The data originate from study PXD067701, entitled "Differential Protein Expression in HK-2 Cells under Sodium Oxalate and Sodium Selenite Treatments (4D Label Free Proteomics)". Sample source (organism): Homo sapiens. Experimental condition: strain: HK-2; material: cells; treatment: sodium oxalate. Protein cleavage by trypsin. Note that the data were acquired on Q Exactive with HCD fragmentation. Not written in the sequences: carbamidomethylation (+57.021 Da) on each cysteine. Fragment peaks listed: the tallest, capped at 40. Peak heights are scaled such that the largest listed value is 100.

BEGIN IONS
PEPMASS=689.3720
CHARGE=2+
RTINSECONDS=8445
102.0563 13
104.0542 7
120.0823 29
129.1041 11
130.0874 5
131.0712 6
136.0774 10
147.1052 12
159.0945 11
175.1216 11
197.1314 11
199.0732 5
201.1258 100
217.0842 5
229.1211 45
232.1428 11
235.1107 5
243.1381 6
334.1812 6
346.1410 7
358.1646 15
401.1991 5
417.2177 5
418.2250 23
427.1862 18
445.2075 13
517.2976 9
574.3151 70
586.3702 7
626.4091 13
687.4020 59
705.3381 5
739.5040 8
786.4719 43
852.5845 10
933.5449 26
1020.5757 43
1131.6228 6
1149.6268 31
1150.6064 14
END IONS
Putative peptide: DIESFVLGVWGR (0.99)
Modifications: none
Mass error: +14.9 ppm
Matched intensity: 80%
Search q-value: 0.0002
Protein: Tubulointerstitial nephritis antigen-like (TINAGL1, Q9GZM7)
Location: 447-458
Organism: Homo sapiens
Residues whose order the peaks leave open: D1-I2
Identified fragments:
175.1216 y1
232.1428 y2
418.2250 y3
517.2976 y4
574.3151 y5
687.4020 y6
786.4719 y7
933.5449 y8
1020.5757 y9
1149.6268 y10
229.1211 b2
358.1646 b3
401.1991 y3-NH3
1131.6228 y10-H2O
427.1862 b4-H2O
201.1258 a2
199.0732 internal ES-H2O
217.0842 internal ES
235.1107 internal SF
243.1381 internal IE
334.1812 internal SFV
102.0563 imm E
120.0823 imm F
159.0945 imm W